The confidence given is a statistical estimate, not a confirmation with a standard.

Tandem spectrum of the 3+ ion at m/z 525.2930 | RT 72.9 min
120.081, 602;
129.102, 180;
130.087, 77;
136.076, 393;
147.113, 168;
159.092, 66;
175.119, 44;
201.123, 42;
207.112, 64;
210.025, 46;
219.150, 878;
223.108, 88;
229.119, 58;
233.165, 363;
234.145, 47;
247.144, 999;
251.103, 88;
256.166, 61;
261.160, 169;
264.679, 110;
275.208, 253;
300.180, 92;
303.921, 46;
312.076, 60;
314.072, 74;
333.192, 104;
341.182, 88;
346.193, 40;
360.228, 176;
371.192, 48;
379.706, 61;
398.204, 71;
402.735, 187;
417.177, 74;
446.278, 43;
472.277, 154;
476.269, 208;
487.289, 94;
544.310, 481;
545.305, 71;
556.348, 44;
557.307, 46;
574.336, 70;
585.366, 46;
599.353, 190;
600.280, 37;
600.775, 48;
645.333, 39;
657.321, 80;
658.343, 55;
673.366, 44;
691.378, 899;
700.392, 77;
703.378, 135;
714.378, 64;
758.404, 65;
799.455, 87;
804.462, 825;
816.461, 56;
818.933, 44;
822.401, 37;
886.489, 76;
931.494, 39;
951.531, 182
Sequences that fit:
* KKEAVSDLEQLWK | fairly high
Modified residues: none; Molecular formula: C71H116N18O22; Precursor error: +3.8 ppm; Bonds covered: 9 of 12; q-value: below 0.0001; Protein: Signal recognition particle subunit SRP72 (Srp72, F8VQC1)
Fragment ions:
120.081, 602 none;
129.102, 180 b2^2+;
130.087, 77 y1-NH3;
136.076, 393 none;
147.113, 168 y1;
159.092, 66 imm(W);
175.119, 44 none;
201.123, 42 none;
207.112, 64 none;
210.025, 46 none;
219.150, 878 none;
223.108, 88 none;
229.119, 58 none;
233.165, 363 none;
234.145, 47 none;
247.144, 999 none;
251.103, 88 none;
256.166, 61 none;
261.160, 169 none;
264.679, 110 none;
275.208, 253 none;
300.180, 92 none;
303.921, 46 none;
312.076, 60 none;
314.072, 74 none;
333.192, 104 y2;
341.182, 88 none;
346.193, 40 none;
360.228, 176 none;
371.192, 48 b7-NH3^2+;
379.706, 61 b7^2+;
398.204, 71 none;
402.735, 187 none;
417.177, 74 none;
446.278, 43 y3;
472.277, 154 none;
476.269, 208 none;
487.289, 94 none;
544.310, 481 none;
545.305, 71 none;
556.348, 44 b5;
557.307, 46 y4-NH3;
574.336, 70 y4;
585.366, 46 none;
599.353, 190 none;
600.280, 37 none;
600.775, 48 none;
645.333, 39 none;
657.321, 80 none;
658.343, 55 none;
673.366, 44 none;
691.378, 899 none;
700.392, 77 none;
703.378, 135 y5;
714.378, 64 b12^2+;
758.404, 65 b7;
799.455, 87 none;
804.462, 825 none;
816.461, 56 y6;
818.933, 44 none;
822.401, 37 none;
886.489, 76 none;
931.494, 39 y7;
951.531, 182 none

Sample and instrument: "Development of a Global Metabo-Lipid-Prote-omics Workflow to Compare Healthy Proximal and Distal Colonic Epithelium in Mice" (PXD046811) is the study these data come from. Source organism: Mus musculus. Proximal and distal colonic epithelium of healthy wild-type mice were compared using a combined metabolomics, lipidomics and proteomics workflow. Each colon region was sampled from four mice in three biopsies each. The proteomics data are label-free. Recorded for this sample: genotype: wild type; health: healthy. The enzyme used for digestion was trypsin. Acquisition details: instrument Q Exactive HF-X, fragmentation HCD.